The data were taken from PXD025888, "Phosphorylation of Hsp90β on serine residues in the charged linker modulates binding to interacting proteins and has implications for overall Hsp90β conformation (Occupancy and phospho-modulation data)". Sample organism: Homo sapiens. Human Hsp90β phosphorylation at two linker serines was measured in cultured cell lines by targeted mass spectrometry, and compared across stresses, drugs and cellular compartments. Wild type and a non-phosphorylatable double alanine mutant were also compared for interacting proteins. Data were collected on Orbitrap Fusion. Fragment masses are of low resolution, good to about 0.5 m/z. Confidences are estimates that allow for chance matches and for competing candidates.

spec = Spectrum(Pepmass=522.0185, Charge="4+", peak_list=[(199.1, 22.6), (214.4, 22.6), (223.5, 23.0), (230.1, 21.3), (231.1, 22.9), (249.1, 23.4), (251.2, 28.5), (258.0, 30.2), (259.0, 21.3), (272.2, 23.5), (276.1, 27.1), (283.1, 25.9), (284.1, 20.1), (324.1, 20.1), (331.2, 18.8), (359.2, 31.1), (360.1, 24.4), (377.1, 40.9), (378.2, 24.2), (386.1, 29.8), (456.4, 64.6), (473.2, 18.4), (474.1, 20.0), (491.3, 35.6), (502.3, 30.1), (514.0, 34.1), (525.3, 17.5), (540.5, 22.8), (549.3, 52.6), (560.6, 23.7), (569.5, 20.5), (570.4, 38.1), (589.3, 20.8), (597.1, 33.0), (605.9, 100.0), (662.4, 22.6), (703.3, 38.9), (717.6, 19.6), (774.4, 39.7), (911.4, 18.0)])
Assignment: QFTPC(+57.02)QLLADHANSPNK(+8.01)K(+8.01), very high
Modified residues: carbamidomethylation on C5, a heavy SILAC label on K17 and a heavy SILAC label on K18
Formula: C77[13C]12H141N23[15N]4O28S
Precursor mass error: +0.2 ppm
Intensity explained: 52%
Bond coverage: 12 of 17
Protein: Trifunctional enzyme subunit alpha, mitochondrial (HADHA, P40939)
Species: Homo sapiens
Residues the ladder does not order: Q1-F2, C5-Q6, P15-K18
Fragment matches: 605.9 is y11^2; 456.4 is y8^2; 549.3 is y10^2; 377.1 is b3; 774.4 is y7; 703.3 is y6; 570.4 is y15^3; 514.0 is y9^2; 359.2 is b3-H2O; 258.0 is b2-H2O; 502.3 is y4; 276.1 is b2; 662.4 is y12^2; 589.3 is y5; 474.1 is b4; 911.4 is y8